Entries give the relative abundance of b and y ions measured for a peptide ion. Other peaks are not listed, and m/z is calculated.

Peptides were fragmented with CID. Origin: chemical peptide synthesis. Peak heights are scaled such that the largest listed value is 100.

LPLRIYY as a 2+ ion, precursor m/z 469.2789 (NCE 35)
182.081 20 y1
211.144 5 b2
324.228 1 b3
345.145 9 y2
378.742 20 b6++
412.737 100 y6++
458.229 1 y3
480.329 3 b4
593.413 11 b5
614.330 4 y4
727.414 21 y5
756.477 32 b6
824.466 16 y6

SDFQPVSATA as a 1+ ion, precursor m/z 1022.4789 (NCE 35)
478.193 3 b4
545.293 57 y6
575.246 1 b5
673.352 6 y7
674.314 38 b6
761.346 28 b7
820.420 5 y8
832.384 100 b8
933.431 84 b9
935.447 1 y9

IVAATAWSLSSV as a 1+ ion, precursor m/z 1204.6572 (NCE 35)
678.346 26 y6
713.398 35 b7
749.383 7 y7
800.430 43 b8
850.430 14 y8
913.514 70 b9
921.468 7 y9
992.505 16 y10
1000.546 71 b10
1087.578 100 b11
1091.573 1 y11

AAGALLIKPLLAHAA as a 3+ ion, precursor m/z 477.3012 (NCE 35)
143.081 4 b2
200.103 4 b3
271.140 7 b4
298.151 1 y3
384.224 14 b5
418.274 2 b9++
467.298 6 y9++
482.272 2 y5
497.308 9 b6
523.840 25 y10++
580.382 33 y11++
595.356 5 y6
615.900 11 y12++
635.406 2 b13++
644.411 100 y13++
679.930 13 y14++

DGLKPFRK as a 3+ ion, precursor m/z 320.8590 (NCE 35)
147.113 15 y1
173.056 7 b2
274.171 22 y4++
286.140 7 b3
303.214 22 y2
329.682 11 b6++
338.219 30 y5++
394.761 44 y6++
407.732 33 b7++
414.235 11 b4
423.271 100 y7++
450.282 4 y3
547.335 19 y4

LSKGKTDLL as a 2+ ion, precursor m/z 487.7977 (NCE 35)
201.123 14 b2
245.186 13 y2
308.195 1 b6++
329.218 4 b3
365.708 14 b7++
386.240 3 b4
387.740 95 y7++
422.250 85 b8++
431.256 100 y8++
461.261 10 y4
514.335 8 b5
589.356 4 y5
615.382 4 b6
646.377 76 y6
730.409 48 b7
774.472 32 y7
843.493 20 b8
861.504 16 y8

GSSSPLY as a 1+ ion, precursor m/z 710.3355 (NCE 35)
295.165 4 y2
392.218 100 y3
416.178 3 b5
479.250 10 y4
529.262 34 b6
566.282 5 y5

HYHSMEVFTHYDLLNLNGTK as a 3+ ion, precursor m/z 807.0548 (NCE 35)
301.130 16 b2
419.225 3 y4
442.690 2 b7++
516.224 2 b8++
532.309 2 y5
566.748 2 b9++
635.277 10 b10++
644.338 11 y11++
646.352 8 y6
694.862 5 y12++
716.809 10 b11++
759.436 9 y7
768.396 4 y13++
774.322 14 b12++
785.304 6 b6
817.930 6 y14++
830.864 10 b13++
872.520 9 y8
882.452 2 y15++
884.372 4 b7
887.406 9 b14++
944.428 5 b15++
947.972 6 y16++
987.547 18 y9
991.488 31 y17++
1000.970 5 b16++
1031.440 4 b8
1057.991 5 b17++
1060.017 100 y18++
1086.502 2 b18++
1132.488 9 b9
1141.549 15 y19++
1150.610 18 y10
1287.669 5 y11
1388.717 3 y12
1535.785 1 y13

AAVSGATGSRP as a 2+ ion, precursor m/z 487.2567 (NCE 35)
242.150 12 b3
272.172 11 y2
329.182 14 b4
359.204 9 y3
366.685 4 y8++
386.203 7 b5
416.225 63 y4
429.725 100 b10++
451.738 3 y10++
457.241 22 b6
517.273 28 y5
558.288 15 b7
588.310 13 y6
615.310 5 b8
645.331 24 y7
702.342 6 b9
732.363 37 y8
831.432 4 y9
858.443 78 b10

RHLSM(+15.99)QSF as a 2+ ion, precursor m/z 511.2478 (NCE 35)
166.086 6 y1
253.118 10 y2
294.167 14 b2
321.163 1 b5++
381.177 7 y3
385.192 25 b6++
407.251 37 b3
428.708 100 b7++
433.197 2 y7++
494.283 27 b4
528.212 4 y4
615.244 15 y5
641.319 15 b5
728.328 7 y6
769.377 18 b6
856.409 5 b7

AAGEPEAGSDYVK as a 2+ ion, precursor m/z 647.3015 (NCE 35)
200.103 2 b3
329.146 19 b4
409.245 2 y3
483.232 29 y9++
555.241 2 b6
576.264 5 y11++
611.304 3 y5
626.278 4 b7
668.325 8 y6
739.362 4 y7
868.405 2 y8
885.358 1 b10
965.457 100 y9
1147.490 3 b12
1151.521 4 y11

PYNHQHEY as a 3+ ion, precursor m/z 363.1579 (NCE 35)
182.081 12 y1
256.616 7 b4++
261.123 3 b2
288.624 1 y4++
311.124 3 y2
320.646 4 b5++
357.154 100 y5++
375.166 19 b3
389.175 33 b6++
414.175 5 y6++
448.183 2 y3
453.696 31 b7++
495.707 21 y7++
512.225 1 b4
576.241 4 y4
640.284 1 b5

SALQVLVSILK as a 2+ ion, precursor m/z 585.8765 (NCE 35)
260.197 7 y2
272.160 8 b3
280.194 2 y5++
373.281 8 y3
386.271 4 y7++
400.219 7 b4
450.300 19 y8++
460.313 100 y4
499.287 25 b5
506.842 38 y9++
542.360 29 y10++
559.381 99 y5
612.372 56 b6
672.465 28 y6
711.440 69 b7
771.534 19 y7
798.472 6 b8
899.592 12 y8
911.556 8 b9
1012.677 5 y9
1024.640 11 b10

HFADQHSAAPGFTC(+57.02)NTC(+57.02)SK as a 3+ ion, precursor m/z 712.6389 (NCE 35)
285.135 10 b2
368.662 6 b6++
385.152 1 y6++
394.175 4 y3
412.178 13 b7++
435.676 5 y7++
447.696 26 b8++
471.199 21 b4
483.215 59 b9++
495.223 4 y4
509.210 1 y8++
531.741 4 b10++
537.721 1 y9++
560.252 7 b11++
586.247 100 y10++
599.257 8 b5
609.266 5 y5
621.766 16 y11++
633.786 10 b12++
657.284 1 y12++
684.310 5 b13++
700.800 12 y13++
736.316 6 b6
769.297 10 y6
821.347 2 b15++
833.359 21 y15++
870.344 12 y7
871.871 6 b16++
890.872 2 y16++
894.385 5 b8
926.391 29 y17++
951.886 3 b17++
965.422 43 b9
999.925 19 y18++
1017.413 7 y8
1074.434 7 y9
1171.487 70 y10
1242.524 10 y11
1313.561 5 y12
1400.593 3 y13